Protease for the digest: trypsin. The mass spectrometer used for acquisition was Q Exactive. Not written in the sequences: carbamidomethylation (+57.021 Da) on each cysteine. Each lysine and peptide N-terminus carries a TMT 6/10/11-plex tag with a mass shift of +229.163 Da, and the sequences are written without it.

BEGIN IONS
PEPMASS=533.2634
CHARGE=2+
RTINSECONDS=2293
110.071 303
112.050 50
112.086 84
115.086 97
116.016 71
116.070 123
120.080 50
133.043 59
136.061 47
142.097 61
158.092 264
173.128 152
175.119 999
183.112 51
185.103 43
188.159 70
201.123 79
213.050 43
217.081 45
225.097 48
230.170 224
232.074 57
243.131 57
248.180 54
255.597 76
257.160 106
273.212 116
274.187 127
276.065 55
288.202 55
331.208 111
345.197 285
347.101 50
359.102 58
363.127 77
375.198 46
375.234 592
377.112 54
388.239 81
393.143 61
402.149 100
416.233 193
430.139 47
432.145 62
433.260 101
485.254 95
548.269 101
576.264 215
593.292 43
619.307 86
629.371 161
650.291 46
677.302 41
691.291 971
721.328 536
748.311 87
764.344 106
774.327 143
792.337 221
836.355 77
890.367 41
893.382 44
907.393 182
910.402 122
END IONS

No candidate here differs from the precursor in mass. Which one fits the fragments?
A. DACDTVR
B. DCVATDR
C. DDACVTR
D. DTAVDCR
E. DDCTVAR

A
Ion types: b and y; matched: 10 for A, 3 for B, 5 for C, 3 for D and 3 for E.

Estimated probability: 0.99
Labelled peaks: imm(R-NH3) at 112.09; imm(C(cam)) at 133.04; y1-NH3 at 158.09; int. TV-CO at 173.13; y1 at 175.12; int. TV-H2O at 183.11; int. TV at 201.12; int. DT at 217.08; intact tag at 230.17; int. AC at 232.07; y2-NH3 at 257.16; y2 at 274.19; int. CD at 276.07; b1 at 345.20; int. ACD at 347.10; int. CDT-H2O at 359.10; y3 at 375.23; int. CDT at 377.11; a2 at 388.24; b2 at 416.23; a3 at 548.27; b3 at 576.26; y5 at 650.29; b4 at 691.29; y6 at 721.33; a5 at 764.34; b5-H2O at 774.33; b5 at 792.34